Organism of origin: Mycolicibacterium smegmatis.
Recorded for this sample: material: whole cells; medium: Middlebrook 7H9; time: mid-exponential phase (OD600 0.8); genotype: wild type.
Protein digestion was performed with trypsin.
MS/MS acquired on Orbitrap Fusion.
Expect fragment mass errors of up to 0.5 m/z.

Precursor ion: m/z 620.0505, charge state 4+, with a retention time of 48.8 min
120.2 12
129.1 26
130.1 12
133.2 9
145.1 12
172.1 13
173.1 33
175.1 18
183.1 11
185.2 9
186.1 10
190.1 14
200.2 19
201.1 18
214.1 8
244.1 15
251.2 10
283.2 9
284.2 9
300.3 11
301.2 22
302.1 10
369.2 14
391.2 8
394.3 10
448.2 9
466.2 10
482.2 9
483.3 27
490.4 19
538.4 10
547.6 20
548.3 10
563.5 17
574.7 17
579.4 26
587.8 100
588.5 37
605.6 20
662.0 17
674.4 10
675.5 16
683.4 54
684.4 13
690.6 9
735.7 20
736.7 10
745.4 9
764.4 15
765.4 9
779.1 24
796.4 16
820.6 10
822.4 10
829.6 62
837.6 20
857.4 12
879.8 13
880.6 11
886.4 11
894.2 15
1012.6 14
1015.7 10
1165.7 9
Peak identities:
y5: 483.3
y7 +AE: 683.4
y8 +I: 796.4
y12: 1165.7
y16 2+: 837.6
y17 2+ +I: 894.2
y19 2+ +DQ: 1015.7
b2 +DG: 173.1
b3 +Q: 301.2
b4 +F: 448.2
b10 2+: 588.5
y1-H2O: 129.1
y2-H2O: 200.2
b3-H2O: 283.2
a2 or y3 2+: 145.1
F immonium: 120.2
y7 13C: 684.4
Candidate: DGQFDQIEQNHAGQLIAEGHAAK
Confidence in the match: firm
PTMs: none | Theoretical neutral mass: 2476.1731 Da | Explained intensity: 31% | Backbone bonds with an ion: 10 of 22 | Species: Mycolicibacterium smegmatis | Precursor neutral mass: 2476.173 Da | Stretches of unproven order: D1-G2, D5-Q6, E8-N10, A12-L15, A17-E18, G19-K23